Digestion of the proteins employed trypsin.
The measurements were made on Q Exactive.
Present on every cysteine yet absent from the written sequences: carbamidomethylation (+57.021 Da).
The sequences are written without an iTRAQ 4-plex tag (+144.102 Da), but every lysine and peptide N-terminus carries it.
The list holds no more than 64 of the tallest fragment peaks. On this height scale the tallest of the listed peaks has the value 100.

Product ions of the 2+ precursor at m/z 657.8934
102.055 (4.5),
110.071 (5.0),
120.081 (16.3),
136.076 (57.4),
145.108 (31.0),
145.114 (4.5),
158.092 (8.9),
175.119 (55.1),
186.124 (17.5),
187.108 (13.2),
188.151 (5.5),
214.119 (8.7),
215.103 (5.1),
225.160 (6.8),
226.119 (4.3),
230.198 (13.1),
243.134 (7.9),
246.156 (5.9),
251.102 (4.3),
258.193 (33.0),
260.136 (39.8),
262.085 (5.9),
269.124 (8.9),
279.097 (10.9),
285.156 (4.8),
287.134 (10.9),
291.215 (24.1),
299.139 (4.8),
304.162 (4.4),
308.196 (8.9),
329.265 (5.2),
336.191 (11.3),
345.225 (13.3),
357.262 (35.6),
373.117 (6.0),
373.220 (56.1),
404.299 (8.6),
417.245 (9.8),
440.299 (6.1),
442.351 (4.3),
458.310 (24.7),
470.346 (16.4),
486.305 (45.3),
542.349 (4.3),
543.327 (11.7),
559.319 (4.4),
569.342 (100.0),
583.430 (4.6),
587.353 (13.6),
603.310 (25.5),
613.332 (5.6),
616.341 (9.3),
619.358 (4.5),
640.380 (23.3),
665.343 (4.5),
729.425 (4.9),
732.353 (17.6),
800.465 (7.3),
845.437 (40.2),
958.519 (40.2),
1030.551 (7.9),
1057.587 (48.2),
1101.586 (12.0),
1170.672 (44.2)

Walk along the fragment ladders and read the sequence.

For precursor m/z 657.8934 and charge 2+: neutral mass 1313.772 Da.

Reading the y ions from the C-terminus, with water plus a proton (19.018) as the start:
y1 175.119: +156.101 = R
y2 304.162: +129.043 = E
y3 417.245: +113.083 = L/I
y 603.310: +186.065 = perhaps W, or A + D, or E + G (order unknown)
y 732.353: +129.043 = E
y 845.437: +113.084 = L/I
y 958.519: +113.082 = L/I
y 1057.587: +99.068 = V
Gap from the last y ion to MH+: 257.19 = L/I with the terminal +144.10

The b-ion series, read from the N-terminus, with a start of 1.007 (one proton):
b1 258.193: +257.186 = L/I with the terminal +144.10
b2 357.262: +99.069 = V
b3 470.346: +113.084 = L/I
b4 583.430: +113.084 = L/I

Sequence with mass gaps: LVLLE[gap 186.065]LER. L = Leu or Ile.

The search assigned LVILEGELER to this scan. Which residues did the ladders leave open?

- GE: calculated 186.064, observed 186.065
The peptide's calculated mass is 1313.768 Da.

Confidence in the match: near certain, 99%
Annotated peaks: 175.12 -> y1, 1057.59 -> y9, 845.44 -> y7, 958.52 -> y8, 357.26 -> b2, 258.19 -> b1, 145.11 -> tag ion, 603.31 -> y5, 732.35 -> y6, 470.35 -> b3, 230.20 -> a1, 287.13 -> y2-NH3, 417.25 -> y3, 158.09 -> y1-NH3, 329.27 -> a2, 583.43 -> b4, 102.06 -> Imm-E, 304.16 -> y2, 442.35 -> a3